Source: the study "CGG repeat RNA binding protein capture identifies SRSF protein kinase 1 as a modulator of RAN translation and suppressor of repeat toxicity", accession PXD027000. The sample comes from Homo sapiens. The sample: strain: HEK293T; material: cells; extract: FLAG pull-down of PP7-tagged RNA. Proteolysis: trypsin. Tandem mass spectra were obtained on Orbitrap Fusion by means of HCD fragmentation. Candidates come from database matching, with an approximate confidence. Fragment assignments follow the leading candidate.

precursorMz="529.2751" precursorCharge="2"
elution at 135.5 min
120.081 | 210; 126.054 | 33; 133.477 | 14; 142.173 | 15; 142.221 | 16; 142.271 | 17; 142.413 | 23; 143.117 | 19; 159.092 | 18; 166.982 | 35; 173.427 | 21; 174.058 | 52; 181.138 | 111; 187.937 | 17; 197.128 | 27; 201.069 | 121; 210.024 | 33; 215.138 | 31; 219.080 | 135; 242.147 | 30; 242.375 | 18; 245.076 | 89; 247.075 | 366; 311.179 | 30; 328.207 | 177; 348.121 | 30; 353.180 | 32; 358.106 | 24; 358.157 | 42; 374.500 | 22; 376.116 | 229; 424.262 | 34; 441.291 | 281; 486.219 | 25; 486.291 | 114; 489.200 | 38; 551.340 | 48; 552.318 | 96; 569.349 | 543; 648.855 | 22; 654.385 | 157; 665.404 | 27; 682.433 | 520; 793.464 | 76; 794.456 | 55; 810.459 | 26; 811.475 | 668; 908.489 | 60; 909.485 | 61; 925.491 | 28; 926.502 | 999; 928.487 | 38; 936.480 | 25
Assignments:
181.138	y1
328.207	y2
441.291	y3
569.349	y4
682.433	y5
811.475	y6
926.502	y7
247.075	b2
376.116	b3
489.200	b4
311.179	y2-NH3
424.262	y3-NH3
551.340	y4-H2O
552.318	y4-NH3
665.404	y5-NH3
793.464	y6-H2O
908.489	y7-H2O
358.106	b3-H2O
219.080	a2
348.121	a3
242.147	internal LQ
245.076	internal DE
358.157	internal DEL
486.219	internal DELQ
120.081	imm(F)
909.485	y7-H2O+i
Sequences that fit:
  MDELQLFR[+6.0201] (very strong)
Mods: a heavy SILAC label on R8
Monoisotopic mass: 1056.5369 Da
Precursor error: -1.2 ppm
Backbone bonds with an ion: 7 of 7
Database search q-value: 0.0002
Organism: Homo sapiens
Observed mass: 1056.536 Da
Stretches of unproven order: none